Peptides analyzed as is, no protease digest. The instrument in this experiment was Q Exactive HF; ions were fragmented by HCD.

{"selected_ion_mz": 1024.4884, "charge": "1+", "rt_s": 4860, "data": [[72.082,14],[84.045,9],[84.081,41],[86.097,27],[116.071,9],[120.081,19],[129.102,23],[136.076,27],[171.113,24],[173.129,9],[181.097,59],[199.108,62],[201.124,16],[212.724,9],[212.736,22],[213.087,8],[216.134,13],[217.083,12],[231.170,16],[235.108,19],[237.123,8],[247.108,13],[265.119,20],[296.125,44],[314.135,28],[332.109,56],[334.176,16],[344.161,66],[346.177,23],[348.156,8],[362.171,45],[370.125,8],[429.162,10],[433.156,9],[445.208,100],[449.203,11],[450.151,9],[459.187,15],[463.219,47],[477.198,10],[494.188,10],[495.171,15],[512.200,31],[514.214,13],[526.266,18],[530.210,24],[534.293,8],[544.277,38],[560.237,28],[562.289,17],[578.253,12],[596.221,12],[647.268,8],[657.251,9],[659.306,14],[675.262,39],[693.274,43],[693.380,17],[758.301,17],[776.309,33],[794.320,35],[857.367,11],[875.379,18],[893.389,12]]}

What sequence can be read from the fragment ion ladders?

The precursor m/z of 1024.4884 at charge 1+ translates to a neutral mass of 1023.481 Da.

b ladder, starting at 1.007 for a proton, read from the N-terminus:
b2 217.083: +216.076 = possibly C + L/I, or D + T, or E + S (order not shown)
b3 332.109: +115.026 = D
b4 429.162: +97.053 = P
b5 530.210: +101.048 = T
b6 693.274: +163.064 = Y
b7 794.320: +101.046 = T
b8 893.389: +99.069 = V
From the last b ion up to MH+ less water: 113.09 = L/I

That gives [216.076 Da]DPTYTVL; these steps do not settle the rest. Mass does not tell L from I, so L stands for either.

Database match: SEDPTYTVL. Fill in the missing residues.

SE accounts for the 216.076 gap (calc. 216.075).
Its calculated mass is 1023.476 Da, and the precursor gives 1023.481.

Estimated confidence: 99%
Identified fragments: 72.082 immonium V, 84.045 immonium E-H2O, 86.097 immonium L/I, 136.076 immonium Y, 217.083 b2, 231.170 y2, 296.125 int(DPT-H2O), 314.135 int(DPT), 332.109 b3, 344.161 int(PTY-H2O), 362.171 int(PTY), 429.162 b4, 463.219 int(PTYT), 477.198 int(DPTY), 512.200 b5-H2O, 530.210 b5, 562.289 int(PTYTV), 675.262 b6-H2O, 693.274 b6, 693.380 y6, 776.309 b7-H2O, 794.320 b7, 875.379 b8-H2O, 893.389 b8